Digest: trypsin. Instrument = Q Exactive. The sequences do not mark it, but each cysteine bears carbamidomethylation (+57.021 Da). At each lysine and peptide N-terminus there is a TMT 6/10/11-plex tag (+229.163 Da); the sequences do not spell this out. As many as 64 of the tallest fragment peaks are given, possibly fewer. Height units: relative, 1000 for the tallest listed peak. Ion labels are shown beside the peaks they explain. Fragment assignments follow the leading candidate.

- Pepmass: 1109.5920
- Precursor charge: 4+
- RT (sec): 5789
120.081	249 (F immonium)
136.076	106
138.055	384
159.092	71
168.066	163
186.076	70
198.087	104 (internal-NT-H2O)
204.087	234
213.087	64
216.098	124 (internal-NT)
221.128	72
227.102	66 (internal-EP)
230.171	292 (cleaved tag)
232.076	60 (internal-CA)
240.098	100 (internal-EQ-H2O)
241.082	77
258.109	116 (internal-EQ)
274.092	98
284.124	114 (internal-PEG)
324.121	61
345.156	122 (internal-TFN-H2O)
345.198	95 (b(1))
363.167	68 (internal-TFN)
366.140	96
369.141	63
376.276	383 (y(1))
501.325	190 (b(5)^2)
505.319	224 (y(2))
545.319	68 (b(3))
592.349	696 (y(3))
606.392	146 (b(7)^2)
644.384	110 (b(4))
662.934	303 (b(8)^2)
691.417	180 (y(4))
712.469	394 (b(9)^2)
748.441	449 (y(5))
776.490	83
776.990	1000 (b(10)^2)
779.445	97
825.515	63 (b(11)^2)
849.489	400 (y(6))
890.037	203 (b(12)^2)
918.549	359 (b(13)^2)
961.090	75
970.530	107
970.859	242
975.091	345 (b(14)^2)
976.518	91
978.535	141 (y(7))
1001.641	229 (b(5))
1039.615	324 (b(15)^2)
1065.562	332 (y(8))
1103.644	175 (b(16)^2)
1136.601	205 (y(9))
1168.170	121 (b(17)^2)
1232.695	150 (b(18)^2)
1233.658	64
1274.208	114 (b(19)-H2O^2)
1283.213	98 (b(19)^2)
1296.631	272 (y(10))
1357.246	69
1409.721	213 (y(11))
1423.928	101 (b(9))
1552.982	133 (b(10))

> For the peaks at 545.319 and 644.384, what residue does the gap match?
The two peaks differ by 99.065; this matches valine (V), residue mass 99.068.

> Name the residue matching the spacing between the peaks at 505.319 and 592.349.
Spacing 87.030 -> serine (S), residue mass 87.032.

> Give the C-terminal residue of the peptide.
Lysine, written K.

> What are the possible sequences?
DTVVKPLLVEPEGIEQEETFNTVLCASETGVSEK, probability 99%

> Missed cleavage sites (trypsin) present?
Zero.

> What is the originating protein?
Pregnancy zone protein-like (PZP, A0ABI7YCX2), residues 904 to 937.

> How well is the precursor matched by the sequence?
m/z (calc) = 1109.5907; error = +1.2 ppm.